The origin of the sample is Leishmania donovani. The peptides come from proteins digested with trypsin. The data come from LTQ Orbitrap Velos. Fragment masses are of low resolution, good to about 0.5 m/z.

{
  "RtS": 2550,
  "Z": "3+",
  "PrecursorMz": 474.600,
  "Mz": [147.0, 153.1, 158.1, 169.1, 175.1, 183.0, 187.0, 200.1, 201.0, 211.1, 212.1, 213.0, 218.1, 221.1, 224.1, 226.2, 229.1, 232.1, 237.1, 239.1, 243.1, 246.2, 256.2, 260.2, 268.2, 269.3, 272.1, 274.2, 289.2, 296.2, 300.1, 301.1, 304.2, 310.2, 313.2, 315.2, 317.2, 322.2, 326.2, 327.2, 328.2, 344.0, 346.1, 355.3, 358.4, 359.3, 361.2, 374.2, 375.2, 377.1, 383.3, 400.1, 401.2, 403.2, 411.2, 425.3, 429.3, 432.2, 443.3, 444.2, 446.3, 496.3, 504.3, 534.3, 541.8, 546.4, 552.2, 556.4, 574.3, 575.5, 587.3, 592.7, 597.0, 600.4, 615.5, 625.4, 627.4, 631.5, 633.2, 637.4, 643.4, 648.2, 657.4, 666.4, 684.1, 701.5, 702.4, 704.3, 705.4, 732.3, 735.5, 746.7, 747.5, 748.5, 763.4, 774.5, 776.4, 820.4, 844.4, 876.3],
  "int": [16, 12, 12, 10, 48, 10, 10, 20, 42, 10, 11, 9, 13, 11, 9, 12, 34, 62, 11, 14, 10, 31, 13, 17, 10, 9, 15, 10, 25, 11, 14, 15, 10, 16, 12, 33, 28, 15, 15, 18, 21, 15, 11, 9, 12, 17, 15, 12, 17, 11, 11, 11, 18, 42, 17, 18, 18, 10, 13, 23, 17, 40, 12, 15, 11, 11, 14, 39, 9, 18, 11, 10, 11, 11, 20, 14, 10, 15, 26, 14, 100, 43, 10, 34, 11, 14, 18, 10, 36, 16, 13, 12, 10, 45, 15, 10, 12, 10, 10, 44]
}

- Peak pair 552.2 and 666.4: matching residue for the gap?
  The match is asparagine (N): gap 114.2, residue mass 114.0.

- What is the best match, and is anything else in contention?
  HTTPDNLSLKPAK
Reliability: almost certain

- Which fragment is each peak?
  147.0 [y1]; 218.1 [y2]; 315.2 [y3]; 443.3 [y4]; 556.4 [y5]; 541.8 [y10(2+)]; 239.1 [b2]; 552.2 [b5]; 666.4 [b6]; 211.1 [a2]; 322.2 [y6(2+) or b3-H2O]; 643.4 [y6 or y12(2+)]